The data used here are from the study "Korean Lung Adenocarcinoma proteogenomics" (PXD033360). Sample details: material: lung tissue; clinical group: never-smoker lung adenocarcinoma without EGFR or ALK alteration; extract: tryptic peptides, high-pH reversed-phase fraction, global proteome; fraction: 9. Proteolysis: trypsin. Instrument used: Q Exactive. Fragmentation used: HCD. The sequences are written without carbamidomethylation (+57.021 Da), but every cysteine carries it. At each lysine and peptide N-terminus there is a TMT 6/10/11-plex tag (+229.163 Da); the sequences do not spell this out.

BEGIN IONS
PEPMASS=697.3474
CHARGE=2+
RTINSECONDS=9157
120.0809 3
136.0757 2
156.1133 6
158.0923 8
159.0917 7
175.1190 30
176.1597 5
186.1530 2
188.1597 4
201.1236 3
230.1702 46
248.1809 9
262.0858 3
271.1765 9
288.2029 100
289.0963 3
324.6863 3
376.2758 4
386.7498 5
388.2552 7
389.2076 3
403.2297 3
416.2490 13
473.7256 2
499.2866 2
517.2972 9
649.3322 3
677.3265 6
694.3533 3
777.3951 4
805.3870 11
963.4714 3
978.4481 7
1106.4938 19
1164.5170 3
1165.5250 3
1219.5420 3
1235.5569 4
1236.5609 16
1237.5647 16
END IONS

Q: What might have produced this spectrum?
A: {"WTCQWDLR": "99%"}

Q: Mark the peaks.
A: 288.20 (y2), 230.17 (tag ion), 175.12 (y1), 1106.49 (b6), 416.25 (b1), 805.39 (b4), 271.18 (y2-NH3), 517.30 (b2), 158.09 (y1-NH3), 159.09 (Imm-W), 978.45 (y7), 388.26 (a1), 677.33 (b3), 777.40 (a4), 289.10 (internal-CQ), 649.33 (a3), 403.23 (y3), 262.09 (internal-TC), 499.29 (b2-H2O)

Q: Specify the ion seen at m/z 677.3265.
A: What appears at m/z 677.3265 is b3, namely the first 3 residues (WTC), charge 1+.

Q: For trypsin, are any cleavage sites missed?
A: Zero missed sites.

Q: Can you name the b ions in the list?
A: b1, b2, b3, b4 and b6.